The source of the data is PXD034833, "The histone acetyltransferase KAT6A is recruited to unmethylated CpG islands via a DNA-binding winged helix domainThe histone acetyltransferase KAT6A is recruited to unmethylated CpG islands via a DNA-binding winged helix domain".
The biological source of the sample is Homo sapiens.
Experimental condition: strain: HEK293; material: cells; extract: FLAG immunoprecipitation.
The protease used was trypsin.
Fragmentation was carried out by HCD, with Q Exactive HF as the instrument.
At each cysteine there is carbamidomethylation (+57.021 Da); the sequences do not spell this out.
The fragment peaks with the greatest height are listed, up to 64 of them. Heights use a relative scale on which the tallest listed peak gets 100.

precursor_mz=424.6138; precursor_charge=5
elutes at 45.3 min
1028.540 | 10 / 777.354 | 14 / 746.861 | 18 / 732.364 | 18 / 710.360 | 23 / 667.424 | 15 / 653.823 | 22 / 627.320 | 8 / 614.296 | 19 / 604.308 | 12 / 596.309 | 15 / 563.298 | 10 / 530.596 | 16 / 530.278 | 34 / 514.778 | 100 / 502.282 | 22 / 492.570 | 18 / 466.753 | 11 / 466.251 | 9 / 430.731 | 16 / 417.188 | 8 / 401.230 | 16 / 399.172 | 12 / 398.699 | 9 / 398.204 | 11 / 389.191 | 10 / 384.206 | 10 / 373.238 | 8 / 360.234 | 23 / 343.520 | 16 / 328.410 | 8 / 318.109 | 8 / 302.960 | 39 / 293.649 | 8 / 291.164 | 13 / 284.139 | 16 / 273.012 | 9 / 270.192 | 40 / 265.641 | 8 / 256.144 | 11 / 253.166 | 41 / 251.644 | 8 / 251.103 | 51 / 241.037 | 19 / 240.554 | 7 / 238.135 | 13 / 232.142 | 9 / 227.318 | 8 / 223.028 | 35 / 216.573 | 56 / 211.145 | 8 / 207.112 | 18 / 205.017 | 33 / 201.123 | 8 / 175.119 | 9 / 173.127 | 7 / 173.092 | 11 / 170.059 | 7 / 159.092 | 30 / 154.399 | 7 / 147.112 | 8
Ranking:
  IRMEPWDYPAKQEDKGR [near certain, 99%]
Modifications: none | Elemental formula: C93H143N27O28S | Calculated mass: 2118.0317 Da | Mass error: +0.5 ppm | Intensity explained: 56% | Cleavages seen: 15 of 16 | Source protein: Small ribosomal subunit protein mS34 (MRPS34, P82930) | Protein positions: 196-212 | Taxon: Homo sapiens | Order not fixed by the main ion series: I1-R2
Fragment assignments: 159.092 y4^3, 175.119 y1, 201.123 b3^2, 232.142 y2, 238.135 y4^2, 253.166 b2-17, 256.144 internal PW-28, 265.641 b4^2, 270.192 b2, 284.139 internal PW, 293.649 y5-18^2, 343.520 y9^3, 360.234 y3, 373.238 a3, 384.206 b3-17, 398.204 b6-18^2, 398.699 b6-17^2, 401.230 b3, 417.188 internal RME, 430.731 y7^2, 466.251 y8^2, 466.753 y8^2 13C, 502.282 a4, 514.778 y9^2, 530.278 b4, 530.596 y13^3, 596.309 y10^2, 604.308 y5, 627.320 b5, 653.823 y11^2, 732.364 y6, 746.861 y12^2, 1028.540 y9